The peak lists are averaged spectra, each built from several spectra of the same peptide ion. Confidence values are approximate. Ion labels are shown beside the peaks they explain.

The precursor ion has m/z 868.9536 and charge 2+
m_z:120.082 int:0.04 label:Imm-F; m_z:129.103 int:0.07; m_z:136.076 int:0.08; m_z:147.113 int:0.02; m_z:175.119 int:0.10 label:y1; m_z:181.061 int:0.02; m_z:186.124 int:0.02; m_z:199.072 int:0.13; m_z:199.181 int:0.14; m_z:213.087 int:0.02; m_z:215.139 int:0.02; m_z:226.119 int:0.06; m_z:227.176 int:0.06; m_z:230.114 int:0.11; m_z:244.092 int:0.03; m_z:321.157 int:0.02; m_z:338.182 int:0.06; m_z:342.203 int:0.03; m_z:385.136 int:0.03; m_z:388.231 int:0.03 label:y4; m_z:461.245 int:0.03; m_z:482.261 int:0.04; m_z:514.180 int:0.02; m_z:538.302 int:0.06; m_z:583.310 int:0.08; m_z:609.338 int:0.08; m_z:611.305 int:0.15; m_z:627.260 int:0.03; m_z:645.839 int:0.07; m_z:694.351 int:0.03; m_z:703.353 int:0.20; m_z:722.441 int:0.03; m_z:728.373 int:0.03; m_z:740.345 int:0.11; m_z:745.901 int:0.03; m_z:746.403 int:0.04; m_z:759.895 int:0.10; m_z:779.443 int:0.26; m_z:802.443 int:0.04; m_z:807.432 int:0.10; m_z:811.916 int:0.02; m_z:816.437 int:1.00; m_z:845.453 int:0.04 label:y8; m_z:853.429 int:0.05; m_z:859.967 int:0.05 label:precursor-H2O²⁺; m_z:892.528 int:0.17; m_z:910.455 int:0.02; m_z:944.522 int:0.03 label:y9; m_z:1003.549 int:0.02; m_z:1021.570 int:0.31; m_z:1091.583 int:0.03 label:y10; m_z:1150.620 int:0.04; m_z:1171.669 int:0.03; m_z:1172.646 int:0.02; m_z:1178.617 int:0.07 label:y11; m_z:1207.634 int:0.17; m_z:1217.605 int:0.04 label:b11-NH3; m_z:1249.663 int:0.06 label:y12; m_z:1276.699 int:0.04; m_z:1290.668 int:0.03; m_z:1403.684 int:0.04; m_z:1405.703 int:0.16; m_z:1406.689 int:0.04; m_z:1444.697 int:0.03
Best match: IMGK[Carboxymethyl]ASFVTLQDVGGR
Probability: 90%
Modifications: carboxymethylation on K4
Formula: C75H125N21O24S
Calculated mass: 1735.8927 Da
Share of listed intensity explained: 9%
Bond coverage: 7 of 15

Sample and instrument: The sample was sourced from Escherichia coli. Fragmentation was done with HCD.